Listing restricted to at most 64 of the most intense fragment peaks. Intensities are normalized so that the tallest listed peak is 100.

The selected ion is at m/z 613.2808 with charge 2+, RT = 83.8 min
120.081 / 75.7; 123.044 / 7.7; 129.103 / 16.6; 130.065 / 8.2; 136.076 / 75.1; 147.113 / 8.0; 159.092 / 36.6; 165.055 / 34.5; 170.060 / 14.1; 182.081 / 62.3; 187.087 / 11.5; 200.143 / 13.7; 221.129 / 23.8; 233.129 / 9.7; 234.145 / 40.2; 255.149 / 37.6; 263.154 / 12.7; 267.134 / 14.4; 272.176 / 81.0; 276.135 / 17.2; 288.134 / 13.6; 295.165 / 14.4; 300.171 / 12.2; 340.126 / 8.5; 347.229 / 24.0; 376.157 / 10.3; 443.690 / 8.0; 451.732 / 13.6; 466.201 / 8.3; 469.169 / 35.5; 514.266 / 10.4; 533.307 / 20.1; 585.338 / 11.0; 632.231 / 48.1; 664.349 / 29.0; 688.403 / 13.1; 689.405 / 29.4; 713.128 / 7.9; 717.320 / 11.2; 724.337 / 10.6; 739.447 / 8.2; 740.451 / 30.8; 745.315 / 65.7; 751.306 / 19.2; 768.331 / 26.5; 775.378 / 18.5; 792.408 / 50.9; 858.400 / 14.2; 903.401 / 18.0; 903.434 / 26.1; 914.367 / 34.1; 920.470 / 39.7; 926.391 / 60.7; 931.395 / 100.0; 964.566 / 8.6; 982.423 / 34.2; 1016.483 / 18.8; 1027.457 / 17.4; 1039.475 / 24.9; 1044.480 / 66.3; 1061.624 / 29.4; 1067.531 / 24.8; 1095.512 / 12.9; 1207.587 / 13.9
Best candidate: WISDHEYLY, 0.99
PTMs: none
Molecular formula: C59H76N12O17
Precursor error: +1.6 ppm
Share of listed intensity explained: 39%
Organism: Homo sapiens
Precursor neutral mass: 1224.547 Da
Order not fixed by the main ion series: S3-D4, H5-E6
Ion assignments: y1 at 182.081 | y2 at 295.165 | y5 at 724.337 | y7 at 926.391 | y8 at 1039.475 | b2 at 300.171 | b6 at 768.331 | b7 at 931.395 | b7(2+) at 466.201 | b8 at 1044.480 | a2 at 272.176 | a7 at 903.401 | a8 at 1016.483 | int. SDH at 340.126 | int. SDHE at 469.169 | imm. Y at 136.076 | imm. W at 159.092
Probably mixed in: GTFQQMWISK [z=2] - y1 at 147.113 | y2 at 234.145 | y3 at 347.229 | y4 at 533.307 | y5 at 664.349 | y6 at 792.408 | y7 at 920.470 | y8 at 1067.531

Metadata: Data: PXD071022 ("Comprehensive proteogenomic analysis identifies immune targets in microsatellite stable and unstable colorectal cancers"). Sample species: Homo sapiens. No digest: the peptides were measured without adding a protease. Mass spectrometer: Orbitrap Ascend.